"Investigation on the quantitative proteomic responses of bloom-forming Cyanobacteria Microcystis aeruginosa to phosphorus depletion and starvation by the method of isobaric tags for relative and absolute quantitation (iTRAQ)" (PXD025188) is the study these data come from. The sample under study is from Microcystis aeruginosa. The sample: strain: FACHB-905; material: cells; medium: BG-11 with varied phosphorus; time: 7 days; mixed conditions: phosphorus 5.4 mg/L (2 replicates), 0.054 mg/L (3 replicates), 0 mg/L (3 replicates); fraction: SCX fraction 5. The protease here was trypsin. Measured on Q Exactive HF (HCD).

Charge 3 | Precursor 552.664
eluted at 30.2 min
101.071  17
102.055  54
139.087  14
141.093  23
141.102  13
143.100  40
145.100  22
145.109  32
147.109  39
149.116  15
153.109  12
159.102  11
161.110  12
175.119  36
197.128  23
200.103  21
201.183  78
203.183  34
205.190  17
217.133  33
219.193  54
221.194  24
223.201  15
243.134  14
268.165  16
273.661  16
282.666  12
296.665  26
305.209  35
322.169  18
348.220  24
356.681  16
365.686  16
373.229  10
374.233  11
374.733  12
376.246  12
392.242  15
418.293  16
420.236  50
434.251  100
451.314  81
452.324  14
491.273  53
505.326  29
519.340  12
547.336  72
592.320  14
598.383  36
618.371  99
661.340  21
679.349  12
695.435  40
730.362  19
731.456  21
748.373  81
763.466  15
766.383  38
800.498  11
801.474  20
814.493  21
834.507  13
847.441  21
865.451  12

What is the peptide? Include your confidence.
1. (+304.21)-EIALTEPFK(+304.21) 99%

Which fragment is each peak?
| m/z | ion |
|---|---|
| 434.251 | b1 |
| 618.371 | b3 |
| 451.314 | y1 |
| 547.336 | b2 |
| 102.055 | imm E |
| 695.435 | y3 |
| 598.383 | y2 |
| 305.209 | cleaved tag |
| 348.220 | y3++ |
| 814.493 | b5-H2O |
| 731.456 | b4 |
| 519.340 | a2 |

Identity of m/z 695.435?
m/z 695.435 is labelled y3, which refers to the last 3 residues (PFK), charge 1+.

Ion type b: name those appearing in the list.
b1, b2, b3 and b4.

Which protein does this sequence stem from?
PNPLA domain-containing protein (MAE_28040, B0JJI4), residues 291 to 299.

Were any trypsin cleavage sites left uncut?
The peptide contains none.